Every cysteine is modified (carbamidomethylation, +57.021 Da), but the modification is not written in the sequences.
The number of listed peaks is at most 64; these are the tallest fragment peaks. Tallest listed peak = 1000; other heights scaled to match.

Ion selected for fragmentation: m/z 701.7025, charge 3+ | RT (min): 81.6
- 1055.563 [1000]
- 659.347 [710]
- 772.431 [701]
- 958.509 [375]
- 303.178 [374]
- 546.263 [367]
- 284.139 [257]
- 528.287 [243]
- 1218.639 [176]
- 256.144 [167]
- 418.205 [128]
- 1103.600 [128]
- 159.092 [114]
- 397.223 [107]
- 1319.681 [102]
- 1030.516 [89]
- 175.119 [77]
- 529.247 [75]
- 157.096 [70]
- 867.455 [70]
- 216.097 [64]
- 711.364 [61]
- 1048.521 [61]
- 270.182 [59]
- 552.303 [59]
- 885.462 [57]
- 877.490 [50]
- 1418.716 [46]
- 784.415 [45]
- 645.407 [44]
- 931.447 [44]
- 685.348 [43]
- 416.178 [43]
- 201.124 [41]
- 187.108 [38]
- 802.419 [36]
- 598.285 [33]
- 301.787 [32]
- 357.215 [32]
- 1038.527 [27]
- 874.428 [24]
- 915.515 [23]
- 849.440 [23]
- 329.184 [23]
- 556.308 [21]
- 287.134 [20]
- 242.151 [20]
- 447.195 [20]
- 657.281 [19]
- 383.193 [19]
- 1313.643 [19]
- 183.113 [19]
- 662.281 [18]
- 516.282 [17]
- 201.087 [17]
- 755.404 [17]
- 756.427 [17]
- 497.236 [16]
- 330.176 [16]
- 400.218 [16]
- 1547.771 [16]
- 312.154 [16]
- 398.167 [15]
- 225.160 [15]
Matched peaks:
175.119  y1 +R
303.178  y3 +GA
418.205  y4 +D
546.263  y5 +Q
659.347  y6 +L
330.176  y6(2+)
772.431  y7 +L
958.509  y8 +W
1055.563  y9 +P
528.287  y9(2+)
1218.639  y10 +Y
1319.681  y11 +T
1418.716  y12 +V
1547.771  y13 +E
157.096  b2 +GV
270.182  b3 +L
357.215  b4 +S
556.308  b6 +QA
685.348  b7 +E
784.415  b8 +V
885.462  b9 +T
1048.521  b10 +Y
529.247  y5-17
755.404  y7-17
1038.527  y9-17
867.455  b9-18
1030.516  b10-18
1313.643  b12-18
756.427  a8
183.113  int. LS-18
201.087  int. AE
201.124  int. LS
216.097  int. SQ
242.151  int. LQ
256.144  int. PW-28
284.139  int. PW
287.134  int. SQA
329.184  int. LSQ
397.223  int. PWL
400.218  int. LSQA
416.178  int. SQAE
159.092  imm(W)
What it could be:
  GVLSQAEVTYPWLLQDGAR: 99%
Modifications: none; Molecular formula: C95H147N25O29; Monoisotopic mass: 2102.0797 Da; Precursor error: +2.9 ppm; Share of listed intensity explained: 89%; Backbone bonds with an ion: 15 of 18; Protein: ATP citrate synthase (acl2, A0A8S8ZNP2); Protein positions: 55-73; Species: Sordaria macrospora; Neutral mass: 2102.086 Da; Residues whose order the peaks leave open: G1-V2, Q5-A6, G17-A18

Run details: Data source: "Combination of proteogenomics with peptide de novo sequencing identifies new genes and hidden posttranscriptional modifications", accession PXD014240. Species: Sordaria macrospora. Proteins were cut into peptides with trypsin.